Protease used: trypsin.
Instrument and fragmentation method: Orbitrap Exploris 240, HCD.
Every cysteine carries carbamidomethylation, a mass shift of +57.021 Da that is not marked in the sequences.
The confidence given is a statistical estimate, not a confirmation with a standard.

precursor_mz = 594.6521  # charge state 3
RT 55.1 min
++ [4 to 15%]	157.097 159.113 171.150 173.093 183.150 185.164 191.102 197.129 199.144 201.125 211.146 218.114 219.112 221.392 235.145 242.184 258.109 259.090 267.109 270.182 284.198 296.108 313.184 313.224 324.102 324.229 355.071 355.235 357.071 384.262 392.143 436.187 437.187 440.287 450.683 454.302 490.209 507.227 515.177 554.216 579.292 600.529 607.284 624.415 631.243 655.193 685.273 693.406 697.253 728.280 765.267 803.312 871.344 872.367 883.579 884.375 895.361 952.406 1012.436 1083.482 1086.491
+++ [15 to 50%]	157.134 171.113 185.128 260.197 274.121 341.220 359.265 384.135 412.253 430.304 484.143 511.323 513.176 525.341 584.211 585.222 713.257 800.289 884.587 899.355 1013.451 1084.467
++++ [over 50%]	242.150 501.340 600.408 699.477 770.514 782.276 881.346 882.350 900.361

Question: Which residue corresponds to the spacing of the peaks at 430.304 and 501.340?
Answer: Subtraction gives 71.036, which matches the residue mass of alanine (A) (71.037).

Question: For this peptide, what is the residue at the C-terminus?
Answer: K (lysine).

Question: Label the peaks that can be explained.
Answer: 157.134: internal-LA-CO, 171.113: internal-AV, 171.150: internal-VV-CO, 185.128: internal-LA, 199.144: internal-VV, 242.150: internal-VAA, 242.184: y(2)-H2O, 260.197: y(2), 267.109: internal-HE, 270.182: internal-AVV, 284.198: internal-VLA, 341.220: internal-AVVA, 355.235: internal-AAVL, 359.265: y(3), 384.135: b(3), 430.304: y(4), 501.340: y(5), 513.176: b(4), 584.211: b(5), 600.408: y(6), 699.477: y(7), 713.257: b(6), 770.514: y(8), 782.276: b(7)-H2O, 800.289: b(7), 881.346: b(8)-H2O, 899.355: b(8), 1012.436: b(9), 1083.482: b(10)

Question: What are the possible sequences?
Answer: {"MDHEAESVLAVVAAVLK": "99%"}

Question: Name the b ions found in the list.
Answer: b3, b4, b5, b6, b7, b8, b9 and b10.

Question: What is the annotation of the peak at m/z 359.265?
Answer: The ion y(3) gives the peak at m/z 359.265; it corresponds to the last 3 residues (VLK), charge 1+.

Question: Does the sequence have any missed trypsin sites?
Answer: No missed sites.